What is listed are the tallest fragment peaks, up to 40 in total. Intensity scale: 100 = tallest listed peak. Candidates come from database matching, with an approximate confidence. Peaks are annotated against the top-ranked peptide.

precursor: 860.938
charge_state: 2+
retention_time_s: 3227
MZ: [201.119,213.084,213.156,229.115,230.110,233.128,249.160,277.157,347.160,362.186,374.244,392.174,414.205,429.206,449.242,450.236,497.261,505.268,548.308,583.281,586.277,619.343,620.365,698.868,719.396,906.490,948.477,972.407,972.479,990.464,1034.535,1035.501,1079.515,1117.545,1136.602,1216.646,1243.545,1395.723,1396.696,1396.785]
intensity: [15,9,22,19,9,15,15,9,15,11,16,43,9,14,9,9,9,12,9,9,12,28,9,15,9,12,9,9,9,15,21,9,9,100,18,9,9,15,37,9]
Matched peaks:
- a2, 201.119
- b2, 229.115
- y3, 374.244
- b3, 392.174
- b4, 505.268
- b9-18, 972.479
- b9, 990.464
- y10, 1117.545
Best candidate: DIYLVPDSSLEDARK
Estimated confidence: 90%
Mods: none | Theoretical neutral mass: 1719.8679 Da | Backbone bonds with an ion: 6 of 14 | Protein: protein deglycase (LOC110528021, A0A060VNW3) | Location: 49-63 | Taxon: Oncorhynchus mykiss | Observed mass: 1719.861 Da | Order not fixed by the main ion series: D1-I2, P6-S9, L10-D12, A13-K15

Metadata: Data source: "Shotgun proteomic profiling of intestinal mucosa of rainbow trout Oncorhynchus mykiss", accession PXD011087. Taxon: Oncorhynchus mykiss. Rainbow trout were bath-exposed to Yersinia ruckeri biotype 1 (CSF007-82) or biotype 2 (A7959-11), or mock-exposed to sterile broth, and the posterior intestinal mucosa was sampled to profile proteome changes. Pools of three fish form three biological replicates per group; these runs are the information-dependent acquisition runs at 3 days post exposure. The sample: material: posterior intestinal mucosa; treatment: Yersinia ruckeri biotype 2 (A7959-11) bath exposure; time: 3 days post exposure; extract: FASP tryptic digest. Protease used: trypsin. The instrument in this experiment was TripleTOF 5600.